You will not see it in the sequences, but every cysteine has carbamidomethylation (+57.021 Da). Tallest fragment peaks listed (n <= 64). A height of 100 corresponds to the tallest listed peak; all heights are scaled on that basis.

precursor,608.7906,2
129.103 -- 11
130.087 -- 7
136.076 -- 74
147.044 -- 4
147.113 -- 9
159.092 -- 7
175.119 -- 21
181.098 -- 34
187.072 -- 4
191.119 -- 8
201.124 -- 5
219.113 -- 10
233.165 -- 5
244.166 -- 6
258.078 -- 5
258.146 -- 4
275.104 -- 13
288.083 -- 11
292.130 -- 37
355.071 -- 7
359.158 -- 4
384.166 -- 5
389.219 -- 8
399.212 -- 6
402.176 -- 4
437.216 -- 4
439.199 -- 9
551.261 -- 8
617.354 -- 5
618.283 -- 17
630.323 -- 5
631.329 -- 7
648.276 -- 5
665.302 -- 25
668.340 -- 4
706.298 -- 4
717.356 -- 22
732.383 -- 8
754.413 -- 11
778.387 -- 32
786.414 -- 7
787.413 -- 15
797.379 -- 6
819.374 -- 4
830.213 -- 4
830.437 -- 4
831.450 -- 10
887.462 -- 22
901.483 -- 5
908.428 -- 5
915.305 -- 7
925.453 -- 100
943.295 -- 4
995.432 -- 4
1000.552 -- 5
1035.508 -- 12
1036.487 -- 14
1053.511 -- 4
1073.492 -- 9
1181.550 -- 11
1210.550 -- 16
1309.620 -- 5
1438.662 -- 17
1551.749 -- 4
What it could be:
  YQFLNNFDR	almost certain
Chemical formula: C56H77N15O16; Calculated monoisotopic mass: 1215.5673 Da; Precursor mass error: -0.5 ppm; Explained intensity: 48%; Bonds covered: 7 of 8; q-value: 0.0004; Taxon: Sordaria macrospora; Neutral mass: 1215.567 Da
Assigned peaks:
- 925.453: y7
- 136.076: immonium Y
- 292.130: b2
- 778.387: y6
- 665.302: y5
- 175.119: y1
- 1036.487: y8-NH3
- 275.104: b2-NH3
- 1035.508: y8-H2O
- 439.199: b3
- 551.261: y4
- 389.219: internal QFL
- 908.428: y7-NH3
- 648.276: y5-NH3
- 437.216: y3
- 1053.511: y8

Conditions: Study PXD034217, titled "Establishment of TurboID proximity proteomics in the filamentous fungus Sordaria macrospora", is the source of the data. Sample organism: Sordaria macrospora. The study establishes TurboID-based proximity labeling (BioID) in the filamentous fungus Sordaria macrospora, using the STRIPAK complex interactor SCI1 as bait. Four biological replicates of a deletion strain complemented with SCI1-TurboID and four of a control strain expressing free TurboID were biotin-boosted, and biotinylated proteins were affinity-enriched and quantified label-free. Conditions of this sample: material: mycelium; medium: Sordaria Westergaard's medium with 50 nM biotin and 40 mg/L arginine; time: 4 days growth; treatment: biotin boost 10 µM, 30 min; extract: biotin affinity purification (Strep-Tactin). The peptides come from proteins digested with trypsin. Run on Q Exactive HF. Where isotope peaks gave a fragment's charge, it was converted to its singly charged m/z.